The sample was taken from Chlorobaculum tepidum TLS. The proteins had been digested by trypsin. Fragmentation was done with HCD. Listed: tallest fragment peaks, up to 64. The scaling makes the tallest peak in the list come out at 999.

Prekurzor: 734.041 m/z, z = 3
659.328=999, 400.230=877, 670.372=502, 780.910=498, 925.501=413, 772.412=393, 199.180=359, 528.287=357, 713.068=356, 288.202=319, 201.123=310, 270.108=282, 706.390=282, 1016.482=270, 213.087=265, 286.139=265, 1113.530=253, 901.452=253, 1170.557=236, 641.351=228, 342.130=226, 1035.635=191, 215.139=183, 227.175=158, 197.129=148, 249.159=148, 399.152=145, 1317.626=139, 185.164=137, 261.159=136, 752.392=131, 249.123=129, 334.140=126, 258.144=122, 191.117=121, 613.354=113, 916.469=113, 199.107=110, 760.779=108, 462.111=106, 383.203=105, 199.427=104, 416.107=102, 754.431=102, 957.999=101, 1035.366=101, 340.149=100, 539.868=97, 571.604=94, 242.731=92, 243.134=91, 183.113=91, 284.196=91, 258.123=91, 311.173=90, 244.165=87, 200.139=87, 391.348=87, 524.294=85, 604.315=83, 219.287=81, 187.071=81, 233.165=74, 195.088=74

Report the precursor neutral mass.
Evaluating 3 × (m/z − 1.00728) gives 2199.101 Da.

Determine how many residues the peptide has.
Residue count: 19.

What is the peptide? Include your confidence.
LLEDGLIEFGPDEIMQPQR [0.90]

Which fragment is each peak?
y5 = 659.328 | y3 = 400.230 | y6 = 772.412 | a2 = 199.180 | y4 = 528.287 | int(GPD) = 270.108 | y8 = 1016.482 | int(DGL) = 286.139 | y9 = 1113.530 | y7 = 901.452 | y10 = 1170.557 | b6 = 641.351 | int(PDE) = 342.130 | b2 = 227.175 | int(GPDE) = 399.152 | y11 = 1317.626 | int(EFG) = 334.140 | a6 = 613.354 | y3-NH3 = 383.203 | b7 = 754.431 | int(GLI) = 284.196

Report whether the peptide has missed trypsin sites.
It has none.